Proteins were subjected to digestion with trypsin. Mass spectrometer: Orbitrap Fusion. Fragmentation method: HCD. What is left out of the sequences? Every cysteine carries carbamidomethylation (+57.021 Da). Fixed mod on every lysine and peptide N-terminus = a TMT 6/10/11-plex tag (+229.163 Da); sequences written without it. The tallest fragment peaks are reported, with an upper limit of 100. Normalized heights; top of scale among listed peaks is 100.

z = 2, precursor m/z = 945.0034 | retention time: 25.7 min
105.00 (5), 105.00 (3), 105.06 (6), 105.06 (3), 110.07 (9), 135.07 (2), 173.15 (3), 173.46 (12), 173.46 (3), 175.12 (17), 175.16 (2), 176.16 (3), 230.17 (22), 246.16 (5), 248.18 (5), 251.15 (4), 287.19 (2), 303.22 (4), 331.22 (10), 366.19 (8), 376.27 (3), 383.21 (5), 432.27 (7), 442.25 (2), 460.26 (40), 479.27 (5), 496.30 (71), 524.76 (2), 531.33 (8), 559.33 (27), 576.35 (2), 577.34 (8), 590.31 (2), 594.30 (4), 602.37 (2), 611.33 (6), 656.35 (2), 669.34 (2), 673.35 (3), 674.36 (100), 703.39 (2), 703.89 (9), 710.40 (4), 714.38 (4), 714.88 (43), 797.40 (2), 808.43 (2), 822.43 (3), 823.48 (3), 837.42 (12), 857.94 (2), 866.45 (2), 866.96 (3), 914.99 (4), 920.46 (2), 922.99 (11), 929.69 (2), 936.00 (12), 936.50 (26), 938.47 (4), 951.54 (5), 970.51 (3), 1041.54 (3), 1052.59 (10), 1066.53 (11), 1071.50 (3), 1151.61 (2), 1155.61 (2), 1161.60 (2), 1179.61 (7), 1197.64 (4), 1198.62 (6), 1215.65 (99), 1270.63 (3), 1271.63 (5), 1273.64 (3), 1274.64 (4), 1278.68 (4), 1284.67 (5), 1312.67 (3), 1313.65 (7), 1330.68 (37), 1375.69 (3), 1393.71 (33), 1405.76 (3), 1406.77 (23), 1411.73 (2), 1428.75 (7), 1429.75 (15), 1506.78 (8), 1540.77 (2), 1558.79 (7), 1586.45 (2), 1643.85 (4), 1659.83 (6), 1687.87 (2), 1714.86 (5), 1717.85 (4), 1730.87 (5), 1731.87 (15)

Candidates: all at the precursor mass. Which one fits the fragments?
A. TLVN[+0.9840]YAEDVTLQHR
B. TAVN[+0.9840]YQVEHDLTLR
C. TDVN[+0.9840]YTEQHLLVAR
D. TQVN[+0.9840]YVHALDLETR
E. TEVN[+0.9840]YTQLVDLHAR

Answer: E

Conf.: 0.99
Annotation:
| m/z | ion |
|---|---|
| 110.07 | immonium H |
| 175.12 | y1 |
| 230.17 | intact tag |
| 246.16 | y2 |
| 251.15 | int. LH |
| 303.22 | a1 |
| 331.22 | b1 |
| 366.19 | y3-NH3 |
| 383.21 | y3 |
| 432.27 | a2 |
| 442.25 | b2-H2O |
| 460.26 | b2 |
| 479.27 | y4-NH3 |
| 496.30 | y4 |
| 531.33 | a3 |
| 559.33 | b3 |
| 594.30 | y5-NH3 |
| 611.33 | y5 |
| 656.35 | b4-H2O |
| 674.36 | b4 |
| 710.40 | y6 |
| 822.43 | b12++ |
| 823.48 | y7 |
| 837.42 | b5 |
| 857.94 | b13++ |
| 920.46 | b6-H2O |
| 936.00 | precursor-H2O++ |
| 936.50 | precursor-NH3++ |
| 938.47 | b6 |
| 951.54 | y8 |
| 1052.59 | y9 |
| 1066.53 | b7 |
| 1151.61 | a8 |
| 1161.60 | b8-H2O |
| 1179.61 | b8 |
| 1197.64 | y10-H2O |
| 1198.62 | y10-NH3 |
| 1215.65 | y10 |
| 1278.68 | b9 |
| 1312.67 | y11-H2O |
| 1313.65 | y11-NH3 |
| 1330.68 | y11 |
| 1375.69 | b10-H2O |
| 1393.71 | b10 |
| 1411.73 | y12-H2O |
| 1429.75 | y12 |
| 1506.78 | b11 |
| 1540.77 | y13-H2O |
| 1558.79 | y13 |
| 1643.85 | b12 |